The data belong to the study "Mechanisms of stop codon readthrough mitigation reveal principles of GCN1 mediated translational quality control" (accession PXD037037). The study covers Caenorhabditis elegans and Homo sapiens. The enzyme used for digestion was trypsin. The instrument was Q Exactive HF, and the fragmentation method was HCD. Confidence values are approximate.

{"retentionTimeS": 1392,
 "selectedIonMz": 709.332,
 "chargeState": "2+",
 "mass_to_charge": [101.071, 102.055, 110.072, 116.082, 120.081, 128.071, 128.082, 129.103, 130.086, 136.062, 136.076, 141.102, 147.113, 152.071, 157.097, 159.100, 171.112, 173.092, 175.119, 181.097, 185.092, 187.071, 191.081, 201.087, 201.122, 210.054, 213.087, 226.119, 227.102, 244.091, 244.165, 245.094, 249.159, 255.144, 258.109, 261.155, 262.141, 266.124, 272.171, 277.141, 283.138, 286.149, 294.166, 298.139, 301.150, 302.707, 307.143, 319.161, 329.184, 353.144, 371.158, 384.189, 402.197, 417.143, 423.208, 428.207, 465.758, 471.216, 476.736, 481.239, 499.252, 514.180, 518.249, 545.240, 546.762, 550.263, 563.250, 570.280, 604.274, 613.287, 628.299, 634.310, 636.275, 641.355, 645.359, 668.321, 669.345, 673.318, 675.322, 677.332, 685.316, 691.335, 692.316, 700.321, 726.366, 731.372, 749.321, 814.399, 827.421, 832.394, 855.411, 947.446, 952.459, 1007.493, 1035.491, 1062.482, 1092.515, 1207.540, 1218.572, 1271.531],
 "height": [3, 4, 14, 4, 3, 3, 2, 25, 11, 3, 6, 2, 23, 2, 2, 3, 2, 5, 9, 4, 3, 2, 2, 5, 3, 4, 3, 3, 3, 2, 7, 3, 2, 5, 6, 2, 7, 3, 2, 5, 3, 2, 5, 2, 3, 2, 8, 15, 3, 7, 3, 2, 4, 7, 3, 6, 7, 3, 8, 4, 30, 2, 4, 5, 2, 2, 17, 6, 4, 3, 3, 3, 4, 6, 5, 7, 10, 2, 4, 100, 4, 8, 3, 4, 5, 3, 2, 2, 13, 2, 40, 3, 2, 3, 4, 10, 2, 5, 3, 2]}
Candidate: HREFVGEPM[Oxidation]GDK
ID confidence: confident
Close rivals: n/a
Formula: C60H92N18O20S
Intensity explained: 62%
Bond coverage: 10 of 11
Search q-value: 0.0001
Species: Caenorhabditis elegans
Order not shown by the fragments: H1-R2
Assigned peaks: {"102.055": "E immonium", "110.072": "H immonium", "120.081": "F immonium", "129.103": "y1-H2O+", "130.086": "y1-NH3+", "147.113": "y1+", "262.141": "y2+", "277.141": "b2-NH3+", "294.166": "b2+", "301.150": "y3-H2O+", "319.161": "y3+", "402.197": "y4-CH4SO+", "417.143": "int(PM[Oxidation]GD)", "423.208": "b3+", "428.207": "b7++", "476.736": "b8++", "499.252": "y5-CH4SO+", "545.240": "y5-H2O+", "550.263": "b9++", "563.250": "y5+", "570.280": "b4+", "636.275": "b11++", "641.355": "a5+", "669.345": "b5+", "677.332": "precursor-CH4SO++", "685.316": "y7-CH4SO+", "700.321": "precursor-H2O++", "726.366": "b6+", "749.321": "y7+", "827.421": "a7+", "855.411": "b7+", "952.459": "b8+", "1271.531": "b11+"}